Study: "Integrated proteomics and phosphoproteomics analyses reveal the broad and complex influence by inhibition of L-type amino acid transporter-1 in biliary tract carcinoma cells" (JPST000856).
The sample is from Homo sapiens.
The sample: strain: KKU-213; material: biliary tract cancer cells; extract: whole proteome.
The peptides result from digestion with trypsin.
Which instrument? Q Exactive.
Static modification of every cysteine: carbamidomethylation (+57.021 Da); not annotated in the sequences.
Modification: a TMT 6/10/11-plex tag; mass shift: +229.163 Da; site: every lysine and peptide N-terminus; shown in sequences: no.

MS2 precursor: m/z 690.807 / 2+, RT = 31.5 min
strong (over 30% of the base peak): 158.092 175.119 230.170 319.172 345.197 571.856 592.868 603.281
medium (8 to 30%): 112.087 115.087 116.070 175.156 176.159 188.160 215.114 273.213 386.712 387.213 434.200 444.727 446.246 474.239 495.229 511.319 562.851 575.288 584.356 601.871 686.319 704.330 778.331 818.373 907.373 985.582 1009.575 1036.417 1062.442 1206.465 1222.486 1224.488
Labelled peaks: 175.119 (y1+), 319.172 (y3+), 434.200 (y4+), 778.331 (y7+), 907.373 (y8+), 1036.417 (y9+), 345.197 (b1+), 474.239 (b2+), 603.281 (b3+), 704.330 (b4+), 818.373 (b5+), 1062.442 (b7+), 158.092 (y1-NH3+), 215.114 (y2-NH3+), 686.319 (b4-H2O+), 446.246 (a2+), 575.288 (a3+), 112.087 (R-NH3 immonium), 230.170 (tag ion)
Peptide: DEETNEDSGR
Match confidence: confident, 99%
Modified residues: only the fixed ones